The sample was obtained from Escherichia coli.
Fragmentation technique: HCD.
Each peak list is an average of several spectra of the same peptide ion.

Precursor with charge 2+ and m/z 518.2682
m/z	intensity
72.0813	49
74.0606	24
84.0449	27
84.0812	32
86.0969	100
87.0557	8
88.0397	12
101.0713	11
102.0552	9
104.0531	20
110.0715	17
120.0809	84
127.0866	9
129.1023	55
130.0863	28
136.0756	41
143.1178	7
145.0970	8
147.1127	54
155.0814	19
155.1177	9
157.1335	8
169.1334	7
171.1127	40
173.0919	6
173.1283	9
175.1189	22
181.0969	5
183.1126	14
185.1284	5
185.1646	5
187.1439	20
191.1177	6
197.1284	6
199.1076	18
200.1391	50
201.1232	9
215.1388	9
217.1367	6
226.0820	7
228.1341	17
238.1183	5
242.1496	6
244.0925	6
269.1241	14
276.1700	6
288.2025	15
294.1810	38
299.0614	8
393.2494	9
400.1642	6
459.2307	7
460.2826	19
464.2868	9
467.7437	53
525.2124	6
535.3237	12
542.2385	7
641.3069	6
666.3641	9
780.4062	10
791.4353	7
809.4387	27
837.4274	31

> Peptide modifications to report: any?
No.

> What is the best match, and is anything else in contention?
TPGNMAAVFK - secure, 99%

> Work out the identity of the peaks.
{"Imm-F": 120.08, "y1-H2O": 129.10, "y1": 147.11, "y9(2+)": 467.74, "Imm-V": 72.08, "a2": 171.11, "y2": 294.18, "Imm-K-NH3": 84.08, "y8": 837.43, "y1-NH3": 130.09, "a1": 74.06, "Imm-M": 104.05, "int(PG)": 155.08, "b2": 199.11, "a3": 228.13, "int(PGN)": 269.12, "y5": 535.32, "y7": 780.41, "int(PG-CO)": 127.09, "y6": 666.36, "y4": 464.29, "y3": 393.25, "Imm-N": 87.06, "int(PGNMAA)": 542.24, "y9-NH3(2+)": 459.23, "y2-H2O": 276.17, "int(PGNM)": 400.16, "int(AAV)": 242.15, "b3-H2O": 238.12, "b2-H2O": 181.10}